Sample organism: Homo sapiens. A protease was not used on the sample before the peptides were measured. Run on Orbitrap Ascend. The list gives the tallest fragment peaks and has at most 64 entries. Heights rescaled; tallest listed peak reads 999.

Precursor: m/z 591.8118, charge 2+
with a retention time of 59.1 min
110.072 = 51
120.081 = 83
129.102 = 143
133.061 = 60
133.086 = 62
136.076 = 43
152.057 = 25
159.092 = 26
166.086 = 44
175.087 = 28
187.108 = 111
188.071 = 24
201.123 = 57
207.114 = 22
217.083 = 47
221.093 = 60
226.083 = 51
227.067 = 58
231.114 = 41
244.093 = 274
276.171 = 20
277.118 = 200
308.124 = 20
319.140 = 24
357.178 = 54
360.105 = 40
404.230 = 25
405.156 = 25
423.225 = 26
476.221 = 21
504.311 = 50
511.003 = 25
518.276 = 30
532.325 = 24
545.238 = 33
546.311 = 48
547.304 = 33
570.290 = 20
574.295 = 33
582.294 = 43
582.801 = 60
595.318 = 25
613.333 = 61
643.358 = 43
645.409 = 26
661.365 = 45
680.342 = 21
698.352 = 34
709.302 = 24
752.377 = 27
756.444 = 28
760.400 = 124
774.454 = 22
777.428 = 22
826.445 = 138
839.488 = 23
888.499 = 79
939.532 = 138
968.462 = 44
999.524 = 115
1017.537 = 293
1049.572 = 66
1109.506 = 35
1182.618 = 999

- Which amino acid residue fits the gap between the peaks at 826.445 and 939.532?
  Here the gap is 113.087, a match for leucine or isoleucine (L/I) with its residue mass of 113.084.

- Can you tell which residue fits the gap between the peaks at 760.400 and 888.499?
  They sit 128.099 apart, and that matches lysine (K) (residue mass 128.095).

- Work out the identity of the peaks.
  166.086 is y_1 | 423.225 is y_3 | 570.290 is y_4 | 698.352 is y_5 | 826.445 is y_6 | 939.532 is y_7 | 244.093 is b_2 | 357.178 is b_3 | 613.333 is b_5 | 760.400 is b_6 | 888.499 is b_7 | 1017.537 is b_8 | 277.118 is y_2-18 | 680.342 is y_5-18 | 1049.572 is y_8-18 | 226.083 is b_2-18 | 227.067 is b_2-17 | 595.318 is b_5-18 | 999.524 is b_8-18 | 582.801 is parent-18^2 | 1182.618 is parent | 276.171 is int FK | 404.230 is int KQF | 532.325 is int KQFK | 120.081 is imm. F

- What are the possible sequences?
  DQIKQFKEF (secure, 99%)

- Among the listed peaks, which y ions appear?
  y1, y3, y4, y5, y6 and y7.

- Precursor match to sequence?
  Calculation gives m/z 591.8113, hence an error of +0.8 ppm.

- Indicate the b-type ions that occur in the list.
  b2, b3, b5, b6, b7 and b8.

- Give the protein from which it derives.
  Mitochondrial import inner membrane translocase subunit Tim9 (TIMM9, Q9Y5J7), residues 9 to 17.